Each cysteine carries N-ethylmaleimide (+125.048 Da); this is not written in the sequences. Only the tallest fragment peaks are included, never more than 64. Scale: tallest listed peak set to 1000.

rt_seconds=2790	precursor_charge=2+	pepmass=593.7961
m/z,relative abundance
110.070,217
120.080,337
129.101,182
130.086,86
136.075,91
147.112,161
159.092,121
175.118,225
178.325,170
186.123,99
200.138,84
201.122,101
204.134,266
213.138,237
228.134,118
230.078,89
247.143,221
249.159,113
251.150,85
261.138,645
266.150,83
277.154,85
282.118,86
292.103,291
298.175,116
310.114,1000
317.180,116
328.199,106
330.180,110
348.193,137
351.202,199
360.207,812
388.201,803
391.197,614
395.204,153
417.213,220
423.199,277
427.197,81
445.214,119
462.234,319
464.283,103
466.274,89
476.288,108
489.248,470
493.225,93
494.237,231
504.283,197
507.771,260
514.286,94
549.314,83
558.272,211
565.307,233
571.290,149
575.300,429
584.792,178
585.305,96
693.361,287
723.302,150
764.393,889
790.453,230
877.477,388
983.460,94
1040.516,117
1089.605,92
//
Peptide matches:
* GDHIAGGDIFGK (0.99)
Theoretical neutral mass: 1185.5778 Da
Mass error: -0.2 ppm
Explained intensity: 41%
Bonds covered: 8 of 11
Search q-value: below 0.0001
Cleavage: one end was not made by the enzyme
Stretches of unproven order: G1-D2, G6-D8
Explained peaks: b3 310.114, y8 764.393, y9 877.477, imm(F) 120.080, b3-H2O 292.103, y7 693.361, b4 423.199, y2 204.134, y10++ 507.771, b5 494.237, imm(H) 110.070, y3 351.202, y1-H2O 129.101, prec-H2O++ 584.792, y1 147.112, a4 395.204, b8 723.302, y4 464.283, y2-H2O 186.123, b10 983.460, int GGD 230.078, a3 282.118, y1-NH3 130.086

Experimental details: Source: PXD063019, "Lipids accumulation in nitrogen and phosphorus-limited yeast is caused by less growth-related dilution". Species in the dataset: Yarrowia lipolytica and Rhodotorula toruloides. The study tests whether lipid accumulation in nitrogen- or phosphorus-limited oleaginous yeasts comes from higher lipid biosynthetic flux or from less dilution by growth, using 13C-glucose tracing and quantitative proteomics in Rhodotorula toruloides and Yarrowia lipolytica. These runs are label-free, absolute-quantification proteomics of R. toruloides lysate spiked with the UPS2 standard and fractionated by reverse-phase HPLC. Conditions of this sample: strain: IFO0880; material: cells; method: label-free data-dependent acquisition, Orbitrap Fusion Lumos. Protease for the digest: trypsin. For these spectra the fragmentation method was HCD.